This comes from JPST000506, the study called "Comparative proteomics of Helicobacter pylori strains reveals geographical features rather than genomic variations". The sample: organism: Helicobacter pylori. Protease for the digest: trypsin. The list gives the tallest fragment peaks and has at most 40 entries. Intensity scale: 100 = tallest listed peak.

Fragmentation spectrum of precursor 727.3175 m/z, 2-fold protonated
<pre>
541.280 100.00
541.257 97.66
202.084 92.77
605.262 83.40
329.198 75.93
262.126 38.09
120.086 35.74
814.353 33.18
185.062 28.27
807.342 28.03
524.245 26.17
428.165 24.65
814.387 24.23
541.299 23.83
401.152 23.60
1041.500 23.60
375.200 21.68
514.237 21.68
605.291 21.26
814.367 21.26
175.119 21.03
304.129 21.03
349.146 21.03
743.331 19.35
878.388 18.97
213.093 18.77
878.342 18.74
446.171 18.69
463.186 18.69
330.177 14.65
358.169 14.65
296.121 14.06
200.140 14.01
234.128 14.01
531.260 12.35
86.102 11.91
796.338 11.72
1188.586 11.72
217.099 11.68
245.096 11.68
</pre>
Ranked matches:
1. SNFNIASDPDM(+15.99)AR (0.99)
Elemental formula: C59H92N18O23S; Error: -6.8 ppm; Bonds covered: 6 of 12; Measured neutral mass: 1452.620 Da
Peak identities: 175.119 y1; 202.084 b2; 349.146 b3; 375.200 FNI internal; 446.171 b4-NH3; 463.186 b4; 605.262 y5; 807.342 y7; 814.367 y8-CH4SO